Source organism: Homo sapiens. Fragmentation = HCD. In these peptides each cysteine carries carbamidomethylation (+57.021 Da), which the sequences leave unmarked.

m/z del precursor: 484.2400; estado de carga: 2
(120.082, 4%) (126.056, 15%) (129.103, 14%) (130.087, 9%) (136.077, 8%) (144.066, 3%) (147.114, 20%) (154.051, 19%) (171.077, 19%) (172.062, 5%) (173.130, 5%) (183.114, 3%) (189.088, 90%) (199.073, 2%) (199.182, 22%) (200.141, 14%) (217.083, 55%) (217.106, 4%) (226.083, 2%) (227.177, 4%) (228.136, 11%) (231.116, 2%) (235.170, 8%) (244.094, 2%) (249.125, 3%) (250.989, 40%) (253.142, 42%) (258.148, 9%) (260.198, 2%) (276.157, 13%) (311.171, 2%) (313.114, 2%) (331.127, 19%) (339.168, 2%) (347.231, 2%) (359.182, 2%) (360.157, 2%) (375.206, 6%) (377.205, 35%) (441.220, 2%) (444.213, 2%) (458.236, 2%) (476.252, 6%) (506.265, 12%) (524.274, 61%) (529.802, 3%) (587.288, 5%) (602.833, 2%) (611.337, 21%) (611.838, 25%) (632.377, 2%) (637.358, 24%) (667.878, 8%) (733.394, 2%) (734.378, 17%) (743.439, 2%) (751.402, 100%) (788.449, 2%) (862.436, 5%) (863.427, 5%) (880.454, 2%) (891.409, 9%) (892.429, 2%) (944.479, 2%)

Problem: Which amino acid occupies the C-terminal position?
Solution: That is lysine (K).

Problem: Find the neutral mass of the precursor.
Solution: Applying (m/z − 1.00728) × 2 yields 966.465 Da.

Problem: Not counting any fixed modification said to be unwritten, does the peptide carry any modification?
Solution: Modifications to report: none.

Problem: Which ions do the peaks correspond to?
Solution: imm(F) (120.082), y1-H2O (129.103), y1-NH3 (130.087), y1 (147.114), a2 (189.088), b2-H2O (199.073), NI-CO internal (200.141), b2 (217.083), EN-H2O internal (226.083), NI internal (228.136), FT-H2O internal (231.116), EN internal (244.094), FT internal (249.125), y2-H2O (258.148), y2 (276.157), b3-H2O (313.114), b3 (331.127), NIF internal (375.206), y3 (377.205), b4 (444.213), NIFT internal (476.252), y4-H2O (506.265), y4 (524.274), y5 (637.358), y6-H2O (733.394), y6-NH3 (734.378), y6 (751.402), y7-H2O (862.436), y7-NH3 (863.427), y7 (880.454)

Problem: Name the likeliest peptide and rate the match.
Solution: SENIFTEK
Probability correct: 0.99

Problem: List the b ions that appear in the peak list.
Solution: b2, b3 and b4.

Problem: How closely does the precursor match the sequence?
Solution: Against the calculated m/z of 484.2402, the error is -0.4 ppm.